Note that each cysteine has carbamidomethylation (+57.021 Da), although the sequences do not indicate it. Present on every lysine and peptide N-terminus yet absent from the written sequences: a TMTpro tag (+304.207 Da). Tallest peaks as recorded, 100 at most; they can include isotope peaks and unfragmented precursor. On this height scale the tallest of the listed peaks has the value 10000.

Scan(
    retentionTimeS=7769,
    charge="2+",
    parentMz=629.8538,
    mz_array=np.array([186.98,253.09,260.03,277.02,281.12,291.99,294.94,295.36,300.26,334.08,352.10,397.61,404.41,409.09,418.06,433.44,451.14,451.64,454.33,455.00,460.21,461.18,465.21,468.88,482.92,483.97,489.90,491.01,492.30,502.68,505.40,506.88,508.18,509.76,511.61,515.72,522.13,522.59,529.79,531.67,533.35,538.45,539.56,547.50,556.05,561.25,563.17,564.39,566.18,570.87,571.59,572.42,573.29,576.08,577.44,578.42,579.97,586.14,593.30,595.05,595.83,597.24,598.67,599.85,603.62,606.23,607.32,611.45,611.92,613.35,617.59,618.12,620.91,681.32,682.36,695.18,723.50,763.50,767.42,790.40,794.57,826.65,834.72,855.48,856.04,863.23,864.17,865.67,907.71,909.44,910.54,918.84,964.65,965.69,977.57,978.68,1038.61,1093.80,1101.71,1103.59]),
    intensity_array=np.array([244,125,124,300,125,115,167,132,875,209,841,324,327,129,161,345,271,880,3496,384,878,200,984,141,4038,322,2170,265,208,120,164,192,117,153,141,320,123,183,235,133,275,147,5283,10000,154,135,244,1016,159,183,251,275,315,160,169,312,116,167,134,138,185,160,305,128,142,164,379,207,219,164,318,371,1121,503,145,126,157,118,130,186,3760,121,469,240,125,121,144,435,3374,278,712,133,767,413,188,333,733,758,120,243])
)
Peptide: VGGYILGEF (0.99)
Formula: C54[13C]7H92N10[15N]2O16
Error: +0.1 ppm
Bonds covered: 6 of 8
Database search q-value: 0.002
What each peak is:
* 352.10 = y(3)
* 404.41 = b(1)
* 433.44 = a(2)
* 465.21 = y(4)
* 578.42 = y(5)
* 620.91 = prec-H2O 2+
* 681.32 = b(4)
* 682.36 = b(4) M+1
* 794.57 = b(5)
* 855.48 = y(8)
* 907.71 = b(6)
* 964.65 = b(7)
* 965.69 = b(7) M+1
* 1093.80 = b(8)

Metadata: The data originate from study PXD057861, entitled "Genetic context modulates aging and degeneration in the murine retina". The sample originates from Mus musculus. Half retinas extracted in methanol:acetonitrile:water, protein pellets resolubilized, reduced, alkylated, trypsin digested, C18 cleaned, TMTpro 16-plex labelled with pooled carrier; nanoLC 180 min on Orbitrap Eclipse with FAIMS, SPS MS3 real-time search, positive mode. The proteins were cleaved with trypsin. MS/MS on Orbitrap Eclipse, fragmentation by CID. Fragment tolerance: 0.5 m/z.